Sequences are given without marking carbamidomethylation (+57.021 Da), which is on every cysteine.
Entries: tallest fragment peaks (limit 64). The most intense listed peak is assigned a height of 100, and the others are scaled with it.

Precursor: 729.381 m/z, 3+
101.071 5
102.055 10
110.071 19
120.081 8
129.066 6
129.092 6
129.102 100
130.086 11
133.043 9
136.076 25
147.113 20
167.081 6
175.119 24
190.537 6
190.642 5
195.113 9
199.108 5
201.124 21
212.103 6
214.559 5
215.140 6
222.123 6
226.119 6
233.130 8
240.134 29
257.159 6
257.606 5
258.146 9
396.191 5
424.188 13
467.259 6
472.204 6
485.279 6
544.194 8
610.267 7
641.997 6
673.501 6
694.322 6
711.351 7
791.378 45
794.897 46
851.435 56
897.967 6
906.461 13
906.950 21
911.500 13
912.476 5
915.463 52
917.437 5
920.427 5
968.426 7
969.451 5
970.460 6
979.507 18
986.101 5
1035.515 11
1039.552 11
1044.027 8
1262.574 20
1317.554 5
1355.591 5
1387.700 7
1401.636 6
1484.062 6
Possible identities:
- VEKQLGLRPSSAEPNYNQR [high]
PTMs: none
Molecular formula: C93H152N30O31
Calculated monoisotopic mass: 2185.1240 Da
Bond coverage: 10 of 18
Annotated peaks:
101.07  imm(Q)
102.06  imm(E)
136.08  imm(Y)
175.12  y1
201.12  a2
212.10  int PN
240.13  int EK-H2O
257.16  int KQ
258.15  int EK
396.19  y6++
467.26  b4-H2O
472.20  int PSSAE
485.28  b4
694.32  y5
791.38  y6
794.90  y14++
851.44  y15++
906.46  y16-H2O++
906.95  y16-NH3++
915.46  y16++
920.43  y7
979.51  y17++
1035.52  y18-NH3++
1044.03  y18++
1262.57  y11
1401.64  y12-NH3

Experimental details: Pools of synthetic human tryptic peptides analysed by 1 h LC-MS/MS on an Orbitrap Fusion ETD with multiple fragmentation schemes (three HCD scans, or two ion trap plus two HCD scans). Experimental condition: run type: standard. Frag. method: HCD. Source: synthetic peptides.